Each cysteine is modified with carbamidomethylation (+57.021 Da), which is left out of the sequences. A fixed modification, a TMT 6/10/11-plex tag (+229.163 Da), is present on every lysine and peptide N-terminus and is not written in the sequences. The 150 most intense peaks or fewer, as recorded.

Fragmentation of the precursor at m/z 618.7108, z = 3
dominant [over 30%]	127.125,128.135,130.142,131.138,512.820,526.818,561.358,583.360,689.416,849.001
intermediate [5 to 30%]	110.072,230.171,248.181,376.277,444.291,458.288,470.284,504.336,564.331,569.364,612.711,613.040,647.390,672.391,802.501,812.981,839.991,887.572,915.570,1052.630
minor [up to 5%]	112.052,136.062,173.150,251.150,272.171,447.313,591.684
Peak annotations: 526.82 b6 2+; 561.36 y4; 127.13 reporter ion; 583.36 b7 2+; 131.14 reporter ion; 128.14 reporter ion; 689.42 y5; 130.14 reporter ion; 647.39 b8 2+; 230.17 cleaved tag; 802.50 y6; 458.29 b5 2+; 613.04 precursor-NH3 3+; 672.39 y5-NH3; 110.07 imm(H); 915.57 b5; 504.34 y3; 376.28 y1; 470.28 y7 2+; 1052.63 b6; 612.71 precursor-H2O 3+; 887.57 a5; 447.31 y2; 251.15 int(HL)
Proposed sequence: EKAGAHLQGGAK [0.99]
Theoretical neutral mass: 1853.1092 Da | Share of listed intensity explained: 73% | Cleavages seen: 7 of 11 | Neutral mass: 1853.111 Da | Specificity: one end was not made by the enzyme

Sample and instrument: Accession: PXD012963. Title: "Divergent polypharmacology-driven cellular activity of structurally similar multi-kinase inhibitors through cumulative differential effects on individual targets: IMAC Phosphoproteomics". The sample comes from Homo sapiens. Sample details: strain: NCI-H1155; material: cells; health: lung cancer cell line; dose: 1 µM; time: 3 h; extract: IMAC phosphopeptide enrichment; tmt channels: DMSO vehicle, foretinib, cabozantinib (duplicates each). Digestion protease: trypsin. Mass spectrometer: Q Exactive.